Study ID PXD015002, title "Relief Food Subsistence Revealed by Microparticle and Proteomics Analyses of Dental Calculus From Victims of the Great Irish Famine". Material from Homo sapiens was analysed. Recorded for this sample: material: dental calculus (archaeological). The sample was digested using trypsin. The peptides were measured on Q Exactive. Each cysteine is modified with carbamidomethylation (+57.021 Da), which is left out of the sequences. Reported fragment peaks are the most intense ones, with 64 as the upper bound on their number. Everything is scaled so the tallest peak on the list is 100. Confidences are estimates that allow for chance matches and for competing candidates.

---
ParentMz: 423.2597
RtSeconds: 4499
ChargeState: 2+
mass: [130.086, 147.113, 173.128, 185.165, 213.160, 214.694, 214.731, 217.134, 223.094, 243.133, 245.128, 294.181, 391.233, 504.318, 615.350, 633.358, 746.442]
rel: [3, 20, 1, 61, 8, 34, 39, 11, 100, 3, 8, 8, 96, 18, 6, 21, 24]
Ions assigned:
147.113 → y_1 +K
294.181 → y_2 +F
391.233 → y_3 +P
504.318 → y_4 +L
633.358 → y_5 +E
746.442 → y_6 +L
213.160 → b_2 +VL
130.086 → y_1-NH3
615.350 → y_5-H2O
185.165 → a_2
217.134 → internal PF-CO
243.133 → internal LE
245.128 → internal PF
First choice: VLELPFK - 99%
Mods: none
Monoisotopic mass: 844.5058 Da
Precursor mass error: -1.2 ppm
Explained intensity: 62%
Bond coverage: 6 of 6
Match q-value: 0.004
Neutral mass: 844.505 Da
Specificity: one end was not made by the enzyme
Order taken from the database: none